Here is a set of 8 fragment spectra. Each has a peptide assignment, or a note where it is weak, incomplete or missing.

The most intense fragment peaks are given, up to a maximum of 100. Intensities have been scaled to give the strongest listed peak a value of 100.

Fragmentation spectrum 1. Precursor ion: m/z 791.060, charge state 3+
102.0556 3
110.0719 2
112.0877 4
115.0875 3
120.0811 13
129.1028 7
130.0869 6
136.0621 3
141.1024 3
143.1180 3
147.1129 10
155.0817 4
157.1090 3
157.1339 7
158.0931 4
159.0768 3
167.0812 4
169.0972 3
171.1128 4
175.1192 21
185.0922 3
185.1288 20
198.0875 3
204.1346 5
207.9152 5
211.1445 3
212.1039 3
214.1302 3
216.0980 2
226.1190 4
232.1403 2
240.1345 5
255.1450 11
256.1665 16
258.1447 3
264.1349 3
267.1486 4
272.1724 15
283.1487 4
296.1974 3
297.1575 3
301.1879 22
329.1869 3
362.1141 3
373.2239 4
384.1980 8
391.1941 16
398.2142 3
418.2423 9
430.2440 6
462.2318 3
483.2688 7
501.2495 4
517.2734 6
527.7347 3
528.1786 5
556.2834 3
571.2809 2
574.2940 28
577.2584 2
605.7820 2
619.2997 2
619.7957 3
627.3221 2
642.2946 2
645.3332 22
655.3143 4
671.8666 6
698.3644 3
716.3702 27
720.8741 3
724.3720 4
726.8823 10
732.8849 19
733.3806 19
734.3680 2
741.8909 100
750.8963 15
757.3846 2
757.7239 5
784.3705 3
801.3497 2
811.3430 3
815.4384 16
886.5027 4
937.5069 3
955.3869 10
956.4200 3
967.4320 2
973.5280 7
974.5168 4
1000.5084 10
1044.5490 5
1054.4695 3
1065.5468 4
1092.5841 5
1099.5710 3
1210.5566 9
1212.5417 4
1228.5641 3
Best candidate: no peptide assigned
Measured neutral mass: 2370.158 Da

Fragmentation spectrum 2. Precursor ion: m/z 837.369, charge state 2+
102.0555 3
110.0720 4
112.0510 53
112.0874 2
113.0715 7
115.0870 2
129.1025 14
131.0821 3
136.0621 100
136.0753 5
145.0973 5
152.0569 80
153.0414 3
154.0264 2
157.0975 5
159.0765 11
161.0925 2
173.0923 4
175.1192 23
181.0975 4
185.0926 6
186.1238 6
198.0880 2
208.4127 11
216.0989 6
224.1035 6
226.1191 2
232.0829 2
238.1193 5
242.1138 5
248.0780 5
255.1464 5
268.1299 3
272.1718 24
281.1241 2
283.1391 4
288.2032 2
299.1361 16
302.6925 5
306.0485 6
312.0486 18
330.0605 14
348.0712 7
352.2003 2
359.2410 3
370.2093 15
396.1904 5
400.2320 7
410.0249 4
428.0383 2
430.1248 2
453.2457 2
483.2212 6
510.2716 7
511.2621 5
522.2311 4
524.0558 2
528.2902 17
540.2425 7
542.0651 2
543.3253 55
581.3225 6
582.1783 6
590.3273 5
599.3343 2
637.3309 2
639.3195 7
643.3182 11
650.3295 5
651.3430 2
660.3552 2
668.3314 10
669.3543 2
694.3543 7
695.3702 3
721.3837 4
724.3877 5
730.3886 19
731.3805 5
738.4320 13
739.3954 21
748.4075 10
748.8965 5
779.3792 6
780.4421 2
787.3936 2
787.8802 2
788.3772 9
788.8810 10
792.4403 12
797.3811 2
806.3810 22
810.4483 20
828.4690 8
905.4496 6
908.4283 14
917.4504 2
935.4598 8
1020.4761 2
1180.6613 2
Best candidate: TGGT[+79.9663]PSGKPST[+79.9663]PSALR
Match probability: 75%
Other contenders: TGGT[+79.9663]PSGKPS[+79.9663]TPSALR, probability 20%
Measured neutral mass: 1672.723 Da
Annotated peaks (top candidate): {"543.3253": "y5", "175.1192": "y1", "810.4483": "y8-H3PO4", "299.1361": "b4-H3PO4", "370.2093": "internal PSGK", "908.4283": "y8", "159.0765": "b2", "788.8810": "p-H3PO4++ iso1", "668.3314": "b8-H3PO4", "788.3772": "p-H3PO4++", "639.3195": "y12++", "540.2425": "b7-H3PO4", "483.2212": "b6-H3PO4", "224.1035": "internal PSG-H2O", "216.0989": "b3", "590.3273": "y12-H3PO4++", "242.1138": "internal PSG", "396.1904": "b5-H3PO4", "359.2410": "y3", "131.0821": "a2", "198.0880": "b3-H2O", "112.0874": "imm(R-NH3)", "288.2032": "y2"}

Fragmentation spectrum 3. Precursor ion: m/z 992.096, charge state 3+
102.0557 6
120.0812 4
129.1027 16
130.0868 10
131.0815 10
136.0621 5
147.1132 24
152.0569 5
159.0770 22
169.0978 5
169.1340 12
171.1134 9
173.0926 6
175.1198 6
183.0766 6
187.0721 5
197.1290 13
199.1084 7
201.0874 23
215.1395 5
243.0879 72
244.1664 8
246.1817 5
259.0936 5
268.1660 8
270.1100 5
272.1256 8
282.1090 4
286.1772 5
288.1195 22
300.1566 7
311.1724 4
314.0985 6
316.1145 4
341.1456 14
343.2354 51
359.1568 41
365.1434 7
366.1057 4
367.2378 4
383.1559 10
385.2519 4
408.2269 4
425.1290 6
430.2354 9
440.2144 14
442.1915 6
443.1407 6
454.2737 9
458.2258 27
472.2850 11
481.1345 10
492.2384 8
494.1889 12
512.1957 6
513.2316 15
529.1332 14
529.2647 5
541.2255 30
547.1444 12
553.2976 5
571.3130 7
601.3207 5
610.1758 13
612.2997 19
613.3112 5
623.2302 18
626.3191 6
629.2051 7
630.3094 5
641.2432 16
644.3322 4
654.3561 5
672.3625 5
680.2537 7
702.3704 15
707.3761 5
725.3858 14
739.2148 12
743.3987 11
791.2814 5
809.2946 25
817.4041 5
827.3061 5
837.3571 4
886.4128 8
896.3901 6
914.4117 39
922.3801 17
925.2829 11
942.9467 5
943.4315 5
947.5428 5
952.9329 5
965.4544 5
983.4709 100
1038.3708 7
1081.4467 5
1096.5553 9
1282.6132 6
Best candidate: SAEAVITAIPTS[+79.9663]DEEGEIPS[+79.9663]DTEEPVK
Match probability: 55%
Other contenders: SAEAVITAIPT[+79.9663]SDEEGEIPS[+79.9663]DTEEPVK, probability 40%
Measured neutral mass: 2973.266 Da
Annotated peaks (top candidate): {"983.4709": "y9-H3PO4", "343.2354": "y3", "359.1568": "b4", "541.2255": "y9++", "458.2258": "b5", "147.1132": "y1", "201.0874": "internal AE", "288.1195": "b3", "159.0770": "b2", "129.1027": "y1-H2O", "702.3704": "y6", "341.1456": "b4-H2O", "440.2144": "b5-H2O", "725.3858": "b8-H2O", "610.1758": "internal PTS[+79.9663]DE", "197.1290": "internal PV", "169.1340": "internal PV-CO", "739.2148": "internal PTS[+79.9663]DEE", "743.3987": "b8", "481.1345": "internal PTS[+79.9663]D", "130.0868": "y1-NH3", "131.0815": "a2", "454.2737": "y4-H2O", "1096.5553": "y10-H3PO4", "430.2354": "a5", "171.1134": "internal AV", "268.1660": "internal ITA-H2O", "272.1256": "internal AEA", "492.2384": "y9-H3PO4++", "886.4128": "y8-H3PO4", "300.1566": "internal EAV", "199.1084": "internal PT", "571.3130": "b6", "102.0557": "imm(E)", "183.0766": "internal AE-H2O", "173.0926": "internal TA", "896.3901": "y24+++", "1282.6132": "y12-H3PO4", "259.0936": "internal EE", "1081.4467": "y9", "553.2976": "b6-H2O", "246.1817": "y2", "215.1395": "internal IT", "187.0721": "internal EG", "817.4041": "y7", "270.1100": "b3-H2O", "286.1772": "internal ITA", "672.3625": "b7", "601.3207": "y5", "366.1057": "internal PTS[+79.9663]", "316.1145": "internal EEG", "385.2519": "internal AVIT"}

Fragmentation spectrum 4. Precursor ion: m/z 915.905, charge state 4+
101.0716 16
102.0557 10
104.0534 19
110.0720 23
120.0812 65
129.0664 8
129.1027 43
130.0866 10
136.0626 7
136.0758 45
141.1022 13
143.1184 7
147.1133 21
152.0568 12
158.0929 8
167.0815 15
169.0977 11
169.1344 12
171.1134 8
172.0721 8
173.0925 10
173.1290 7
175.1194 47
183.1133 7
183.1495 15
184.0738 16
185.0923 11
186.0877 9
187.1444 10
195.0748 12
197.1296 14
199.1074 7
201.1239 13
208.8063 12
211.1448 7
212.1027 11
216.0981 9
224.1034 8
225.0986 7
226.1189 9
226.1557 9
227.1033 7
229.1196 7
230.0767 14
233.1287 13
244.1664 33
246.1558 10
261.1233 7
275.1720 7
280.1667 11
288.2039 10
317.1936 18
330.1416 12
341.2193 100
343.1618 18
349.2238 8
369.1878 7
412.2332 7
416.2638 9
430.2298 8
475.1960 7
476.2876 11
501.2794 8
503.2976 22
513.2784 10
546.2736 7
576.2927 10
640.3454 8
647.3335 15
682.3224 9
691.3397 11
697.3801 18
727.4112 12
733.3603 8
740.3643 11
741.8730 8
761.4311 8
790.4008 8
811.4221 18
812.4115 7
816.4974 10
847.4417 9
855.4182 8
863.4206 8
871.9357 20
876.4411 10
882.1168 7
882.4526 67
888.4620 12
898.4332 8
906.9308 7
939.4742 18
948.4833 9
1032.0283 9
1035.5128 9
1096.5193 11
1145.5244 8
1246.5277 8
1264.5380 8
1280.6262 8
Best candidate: none found
Measured neutral mass: 3659.591 Da

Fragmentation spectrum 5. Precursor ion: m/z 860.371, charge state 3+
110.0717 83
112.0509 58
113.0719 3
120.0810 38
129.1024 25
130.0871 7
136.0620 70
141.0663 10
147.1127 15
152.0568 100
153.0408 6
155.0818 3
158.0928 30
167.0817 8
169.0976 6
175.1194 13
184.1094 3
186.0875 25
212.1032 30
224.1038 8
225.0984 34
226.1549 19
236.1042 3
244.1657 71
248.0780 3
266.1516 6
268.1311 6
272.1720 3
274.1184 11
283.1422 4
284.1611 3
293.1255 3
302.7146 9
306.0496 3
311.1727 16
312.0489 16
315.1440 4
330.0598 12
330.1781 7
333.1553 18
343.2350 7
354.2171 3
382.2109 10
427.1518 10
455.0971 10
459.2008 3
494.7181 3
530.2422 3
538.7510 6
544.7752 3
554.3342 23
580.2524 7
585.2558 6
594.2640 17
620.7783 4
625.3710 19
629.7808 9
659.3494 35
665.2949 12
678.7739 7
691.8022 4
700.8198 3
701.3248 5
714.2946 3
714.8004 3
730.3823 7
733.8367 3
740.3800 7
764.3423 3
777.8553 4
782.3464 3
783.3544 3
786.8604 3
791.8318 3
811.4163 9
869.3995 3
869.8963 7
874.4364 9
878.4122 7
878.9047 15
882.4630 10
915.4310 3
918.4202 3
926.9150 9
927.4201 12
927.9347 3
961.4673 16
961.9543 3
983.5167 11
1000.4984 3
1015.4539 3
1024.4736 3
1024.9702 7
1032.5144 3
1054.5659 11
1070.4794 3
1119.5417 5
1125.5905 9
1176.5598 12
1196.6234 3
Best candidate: HSSDKGS[+79.9663]THS[+79.9663]AQAAATAADAPNVPK
Match probability: 45%
Other contenders: HSSDKGST[+79.9663]HS[+79.9663]AQAAATAADAPNVPK, probability 40%; HSS[+79.9663]DKGSTHS[+79.9663]AQAAATAADAPNVPK, probability 10%
Measured neutral mass: 2578.091 Da
Annotated peaks (top candidate): {"110.0717": "imm(H)", "244.1657": "y2", "225.0984": "b2", "129.1024": "y1-H2O", "554.3342": "y5", "625.3710": "y6", "226.1549": "y2-H2O", "594.2640": "b6-H2O", "311.1727": "internal PNV", "147.1127": "y1", "1054.5659": "y11", "983.5167": "y10", "427.1518": "b4", "382.2109": "internal APNV", "882.4630": "y9", "811.4163": "y8", "1125.5905": "y12", "740.3800": "y7", "343.2350": "y3", "130.0871": "y1-NH3", "678.7739": "b13-H3PO4++", "283.1422": "internal APN", "714.8004": "b14-H3PO4++ iso1", "1196.6234": "y13", "714.2946": "b14-H3PO4++", "782.3464": "b8-H3PO4"}

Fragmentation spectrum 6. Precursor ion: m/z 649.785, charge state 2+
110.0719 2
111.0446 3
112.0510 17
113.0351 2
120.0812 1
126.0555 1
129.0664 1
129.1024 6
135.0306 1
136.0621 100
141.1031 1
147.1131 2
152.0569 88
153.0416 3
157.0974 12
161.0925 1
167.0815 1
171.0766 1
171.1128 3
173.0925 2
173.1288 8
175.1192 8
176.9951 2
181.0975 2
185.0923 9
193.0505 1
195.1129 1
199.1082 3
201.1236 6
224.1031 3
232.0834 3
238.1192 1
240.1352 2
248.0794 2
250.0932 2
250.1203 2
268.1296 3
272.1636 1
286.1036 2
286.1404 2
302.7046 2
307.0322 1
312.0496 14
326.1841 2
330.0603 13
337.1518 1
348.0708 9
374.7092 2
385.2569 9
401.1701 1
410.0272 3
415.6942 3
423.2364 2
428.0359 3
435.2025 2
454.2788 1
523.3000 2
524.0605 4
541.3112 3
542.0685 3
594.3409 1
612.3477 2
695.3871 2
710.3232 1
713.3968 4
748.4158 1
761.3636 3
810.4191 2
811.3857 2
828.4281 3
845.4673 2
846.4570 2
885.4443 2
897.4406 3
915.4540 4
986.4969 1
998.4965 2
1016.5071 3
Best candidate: SPTSDTASS[+79.9663]PIR
Match probability: 90%
Other contenders: SPTSDTAS[+79.9663]SPIR, probability 10%
Modifications: phosphorylation on S9; Share of listed intensity explained: 15%; Measured neutral mass: 1297.555 Da
Annotated peaks (top candidate): {"157.0974": "a2", "385.2569": "y3", "185.0923": "b2", "175.1192": "y1", "915.4540": "y9-H3PO4", "713.3968": "y7-H3PO4", "1016.5071": "y10-H3PO4", "828.4281": "y8-H3PO4", "541.3112": "y5-H3PO4", "268.1296": "b3-H2O", "612.3477": "y6-H3PO4", "286.1404": "b3", "454.2788": "y4-H3PO4", "710.3232": "y6", "167.0815": "b2-H2O"}

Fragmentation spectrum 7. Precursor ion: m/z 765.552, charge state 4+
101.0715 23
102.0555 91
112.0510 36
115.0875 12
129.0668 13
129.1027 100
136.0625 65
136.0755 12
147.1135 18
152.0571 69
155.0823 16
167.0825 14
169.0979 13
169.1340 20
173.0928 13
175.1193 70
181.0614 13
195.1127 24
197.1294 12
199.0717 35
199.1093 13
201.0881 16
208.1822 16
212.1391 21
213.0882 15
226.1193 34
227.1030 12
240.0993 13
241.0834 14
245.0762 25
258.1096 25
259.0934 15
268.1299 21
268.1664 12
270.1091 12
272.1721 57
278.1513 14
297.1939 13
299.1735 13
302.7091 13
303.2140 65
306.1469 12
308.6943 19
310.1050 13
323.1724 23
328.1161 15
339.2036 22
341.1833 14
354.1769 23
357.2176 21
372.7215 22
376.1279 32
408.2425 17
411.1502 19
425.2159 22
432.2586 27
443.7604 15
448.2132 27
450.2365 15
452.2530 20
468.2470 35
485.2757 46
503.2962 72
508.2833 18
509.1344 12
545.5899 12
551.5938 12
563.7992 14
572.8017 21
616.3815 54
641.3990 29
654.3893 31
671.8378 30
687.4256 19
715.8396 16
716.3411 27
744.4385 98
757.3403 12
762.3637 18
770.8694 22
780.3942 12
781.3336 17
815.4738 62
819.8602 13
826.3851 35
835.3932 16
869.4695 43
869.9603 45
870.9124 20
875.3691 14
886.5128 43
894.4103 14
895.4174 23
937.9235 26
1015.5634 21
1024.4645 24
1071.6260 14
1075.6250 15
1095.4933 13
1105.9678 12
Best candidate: KVEQPS[+79.9663]EDEAES[+79.9663]ES[+79.9663]EEEAAGALAEKR via the M+1 peak
Match probability: 99%
Modifications: phosphorylation on S6, phosphorylation on S12 and phosphorylation on S14; Share of listed intensity explained: 42%; Measured neutral mass: 3058.179 Da (M+1 peak)
Annotated peaks: {"744.4385": "y7", "102.0555": "imm(E)", "503.2962": "y4", "175.1193": "y1", "303.2140": "y2", "815.4738": "y8", "616.3815": "y5", "485.2757": "b4", "886.5128": "y9", "468.2470": "b4-NH3", "671.8378": "y13-H3PO4++", "432.2586": "y3", "448.2132": "b8-H3PO4++", "1024.4645": "b9-H3PO4", "895.4174": "b8-H3PO4", "101.0715": "imm(Q)", "372.7215": "y7++", "425.2159": "y12+++", "339.2036": "b3-H2O", "357.2176": "b3", "572.8017": "y11++", "1015.5634": "y10", "687.4256": "y6", "308.6943": "y5++", "508.2833": "y10++", "408.2425": "y8++", "443.7604": "y9++", "563.7992": "y11-H2O++", "819.8602": "y15-H3PO4++", "1095.4933": "b10-H3PO4", "780.3942": "b7-H3PO4", "509.1344": "internal PS[+79.9663]ED"}

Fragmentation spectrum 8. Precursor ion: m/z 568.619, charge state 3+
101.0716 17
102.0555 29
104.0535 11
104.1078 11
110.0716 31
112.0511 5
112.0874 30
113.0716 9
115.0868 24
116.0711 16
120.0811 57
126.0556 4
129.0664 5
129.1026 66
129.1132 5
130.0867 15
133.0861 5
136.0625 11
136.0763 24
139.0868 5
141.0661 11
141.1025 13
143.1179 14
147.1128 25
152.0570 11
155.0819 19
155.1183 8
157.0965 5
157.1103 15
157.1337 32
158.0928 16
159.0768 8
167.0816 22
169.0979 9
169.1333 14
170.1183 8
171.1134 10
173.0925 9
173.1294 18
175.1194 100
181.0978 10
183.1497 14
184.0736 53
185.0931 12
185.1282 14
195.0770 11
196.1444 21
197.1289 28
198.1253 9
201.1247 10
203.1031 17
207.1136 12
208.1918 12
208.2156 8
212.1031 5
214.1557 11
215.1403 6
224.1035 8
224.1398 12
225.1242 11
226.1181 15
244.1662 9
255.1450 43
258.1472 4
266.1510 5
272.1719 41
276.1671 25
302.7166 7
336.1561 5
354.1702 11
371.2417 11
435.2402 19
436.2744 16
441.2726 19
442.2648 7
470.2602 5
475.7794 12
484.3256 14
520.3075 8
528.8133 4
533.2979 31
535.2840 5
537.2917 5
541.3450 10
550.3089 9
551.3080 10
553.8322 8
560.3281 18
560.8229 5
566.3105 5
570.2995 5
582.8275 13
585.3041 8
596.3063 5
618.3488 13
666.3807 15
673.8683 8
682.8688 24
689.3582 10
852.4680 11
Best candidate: QLEAVDS[+79.9663]PSRPGVIR
Match probability: 98%
Modifications: phosphorylation on S7; Share of listed intensity explained: 25%; Measured neutral mass: 1702.835 Da
Annotated peaks: {"175.1194": "y1", "533.2979": "y10-H3PO4++", "112.0874": "imm(R-NH3)", "102.0555": "imm(E)", "682.8688": "y13-H3PO4++", "441.2726": "y8++", "101.0716": "a1", "158.0928": "y1-NH3", "157.1103": "y1-H2O", "582.8275": "y11-H3PO4++", "618.3488": "y12-H3PO4++", "224.1398": "b2-H2O", "475.7794": "y9-H3PO4++", "225.1242": "b2-NH3", "354.1702": "b3-NH3", "214.1557": "a2", "541.3450": "y5", "129.1132": "imm(R)"}

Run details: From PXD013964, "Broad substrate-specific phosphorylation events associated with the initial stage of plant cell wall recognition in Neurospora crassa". Organism: Neurospora crassa. The peptides were measured on Q Exactive.